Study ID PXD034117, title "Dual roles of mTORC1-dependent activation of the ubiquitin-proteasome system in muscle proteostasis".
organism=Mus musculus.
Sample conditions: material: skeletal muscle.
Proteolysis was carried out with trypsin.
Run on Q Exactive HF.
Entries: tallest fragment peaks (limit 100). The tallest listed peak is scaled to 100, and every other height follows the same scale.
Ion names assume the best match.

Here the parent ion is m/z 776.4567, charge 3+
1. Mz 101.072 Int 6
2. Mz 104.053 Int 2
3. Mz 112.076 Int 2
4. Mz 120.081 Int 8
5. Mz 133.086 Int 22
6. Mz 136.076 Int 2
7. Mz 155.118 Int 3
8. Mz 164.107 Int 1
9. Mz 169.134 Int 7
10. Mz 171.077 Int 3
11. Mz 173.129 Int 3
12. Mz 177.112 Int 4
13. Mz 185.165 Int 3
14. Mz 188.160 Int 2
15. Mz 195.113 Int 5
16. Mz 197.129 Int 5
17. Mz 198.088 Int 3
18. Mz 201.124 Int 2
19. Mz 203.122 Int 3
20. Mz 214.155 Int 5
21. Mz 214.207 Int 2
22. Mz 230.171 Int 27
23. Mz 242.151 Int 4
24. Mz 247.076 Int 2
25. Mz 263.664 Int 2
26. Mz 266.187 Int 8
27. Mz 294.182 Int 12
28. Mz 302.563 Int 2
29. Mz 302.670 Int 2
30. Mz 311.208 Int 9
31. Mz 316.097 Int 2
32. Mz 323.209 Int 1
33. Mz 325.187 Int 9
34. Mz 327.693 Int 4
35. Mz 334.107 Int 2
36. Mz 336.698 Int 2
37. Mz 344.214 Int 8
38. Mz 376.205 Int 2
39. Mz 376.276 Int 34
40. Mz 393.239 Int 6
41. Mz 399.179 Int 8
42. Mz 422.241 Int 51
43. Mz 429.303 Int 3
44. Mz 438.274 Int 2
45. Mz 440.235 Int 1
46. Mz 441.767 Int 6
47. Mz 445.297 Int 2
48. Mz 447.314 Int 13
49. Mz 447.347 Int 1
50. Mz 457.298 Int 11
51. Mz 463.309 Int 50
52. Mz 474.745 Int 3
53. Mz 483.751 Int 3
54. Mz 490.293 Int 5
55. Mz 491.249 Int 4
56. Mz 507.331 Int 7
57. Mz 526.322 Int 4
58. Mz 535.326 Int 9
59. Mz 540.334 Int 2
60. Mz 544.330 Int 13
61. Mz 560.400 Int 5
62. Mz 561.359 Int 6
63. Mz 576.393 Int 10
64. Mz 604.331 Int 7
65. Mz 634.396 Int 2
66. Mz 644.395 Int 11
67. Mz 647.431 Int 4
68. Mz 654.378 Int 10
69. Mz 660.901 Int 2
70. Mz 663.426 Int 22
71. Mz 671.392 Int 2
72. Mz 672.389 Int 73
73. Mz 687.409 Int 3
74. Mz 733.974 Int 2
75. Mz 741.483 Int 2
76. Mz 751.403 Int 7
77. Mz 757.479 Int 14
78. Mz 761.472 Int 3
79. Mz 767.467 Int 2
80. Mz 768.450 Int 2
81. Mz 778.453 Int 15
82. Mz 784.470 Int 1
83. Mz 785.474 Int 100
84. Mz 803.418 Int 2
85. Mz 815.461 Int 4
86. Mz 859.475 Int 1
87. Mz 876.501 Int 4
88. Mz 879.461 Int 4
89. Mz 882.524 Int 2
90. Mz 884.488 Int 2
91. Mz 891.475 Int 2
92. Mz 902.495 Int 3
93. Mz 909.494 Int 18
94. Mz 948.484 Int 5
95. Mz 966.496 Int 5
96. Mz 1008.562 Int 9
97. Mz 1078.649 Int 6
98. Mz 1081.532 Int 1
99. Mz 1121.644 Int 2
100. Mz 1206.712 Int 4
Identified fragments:
376.28 y1+
463.31 y2+
576.39 y3+
663.43 y4+
778.45 y5+
909.49 y6+
1008.56 y7+
1121.64 y8+
344.21 b1+
457.30 b2+
544.33 b3+
672.39 b4+
785.47 b5+
882.52 b6+
1078.65 b8+
1206.71 b9+
445.30 y2-H2O+
323.21 y4-H2O++
891.48 y6-H2O+
526.32 b3-H2O+
654.38 b4-H2O+
767.47 b5-H2O+
768.45 b5-NH3+
429.30 a2+
644.40 a4+
757.48 a5+
169.13 int PV-CO
173.13 int LS-CO
195.11 int PP
197.13 int PV
201.12 int LS
214.16 int QL-CO
242.15 int QL
247.08 int MD
294.18 int PPV
316.10 int MDS-H2O
325.19 int PVQ
334.11 int MDS
422.24 int PPVQ
438.27 int PVQI
535.33 int PPVQI
634.40 int PPVQIV
101.07 immonium Q
104.05 immonium M
230.17 whole tag
Top candidate: [TMT6plex]-NLSQLPPVQIVMDSLSK[TMT6plex] (high)
Formula: C98[13C]8H181N23[15N]2O30S
Share of listed intensity explained: 73%
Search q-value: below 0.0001
Source protein: Hydroxyacid-oxoacid transhydrogenase, mitochondrial (Adhfe1, Q8R0N6)
Probable co-eluting peptide: [TMT6plex]-M[Oxidation]NLFQSITSALDNSLAK[TMT6plex], 3+, precursor 776.43. Ions: y2+ 447.31, b2+ 491.25, y3+ 560.40, b3+ 604.33, y4+ 647.43, b4+ 751.40, y5+ 761.47, y6+ 876.50, b5+ 879.46, b6+ 966.50